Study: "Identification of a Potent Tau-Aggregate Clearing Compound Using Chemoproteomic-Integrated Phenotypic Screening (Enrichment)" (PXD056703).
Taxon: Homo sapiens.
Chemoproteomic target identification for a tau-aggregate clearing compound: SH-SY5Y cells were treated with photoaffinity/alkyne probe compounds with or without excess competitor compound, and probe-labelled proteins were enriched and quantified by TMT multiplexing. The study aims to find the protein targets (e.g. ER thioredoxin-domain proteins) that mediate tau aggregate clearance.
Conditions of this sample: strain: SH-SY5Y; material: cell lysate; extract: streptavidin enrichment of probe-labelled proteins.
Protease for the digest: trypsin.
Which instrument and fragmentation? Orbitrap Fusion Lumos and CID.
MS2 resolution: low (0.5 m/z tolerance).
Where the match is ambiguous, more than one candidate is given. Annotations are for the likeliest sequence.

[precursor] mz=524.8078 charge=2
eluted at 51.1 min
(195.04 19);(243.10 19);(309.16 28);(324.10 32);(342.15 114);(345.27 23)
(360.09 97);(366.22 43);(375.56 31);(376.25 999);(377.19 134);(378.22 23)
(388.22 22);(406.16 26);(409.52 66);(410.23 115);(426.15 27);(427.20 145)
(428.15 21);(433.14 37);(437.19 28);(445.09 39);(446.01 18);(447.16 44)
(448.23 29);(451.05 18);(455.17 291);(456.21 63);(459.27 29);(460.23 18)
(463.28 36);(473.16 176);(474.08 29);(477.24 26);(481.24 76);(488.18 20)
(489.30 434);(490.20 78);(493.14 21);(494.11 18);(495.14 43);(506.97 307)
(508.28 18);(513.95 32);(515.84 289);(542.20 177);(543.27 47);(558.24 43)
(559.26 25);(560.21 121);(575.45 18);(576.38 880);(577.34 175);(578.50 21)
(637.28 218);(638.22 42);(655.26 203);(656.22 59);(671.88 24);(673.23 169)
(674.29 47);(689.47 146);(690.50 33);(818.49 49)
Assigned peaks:
376.25  y1 +K[TMT6plex]
489.30  y2 +L
576.38  y3 +S
689.47  y4 +I
818.49  y5 +E
410.23  y5 2+
360.09  b3 +ETE
473.16  b4 +I
560.21  b5 +S
673.23  b6 +L
342.15  b3-H2O
455.17  b4-H2O
542.20  b5-H2O
655.26  b6-H2O
515.84  precursor-H2O 2+
377.19  y1 13C
456.21  b4-H2O 13C
474.08  b4 13C
490.20  y2 13C
543.27  b5-H2O 13C
577.34  y3 13C
656.22  b6-H2O 13C
674.29  b6 13C
690.50  y4 13C
Best candidate: ETEISLK[TMT6plex] (0.99)
Chemical formula: C43[13C]4H82N9[15N]O16 | Calculated mass: 1047.6015 Da | Error: -0.4 ppm | Share of listed intensity explained: 74% | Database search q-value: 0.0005 | Measured neutral mass: 1047.601 Da | Order taken from the database: E1-T2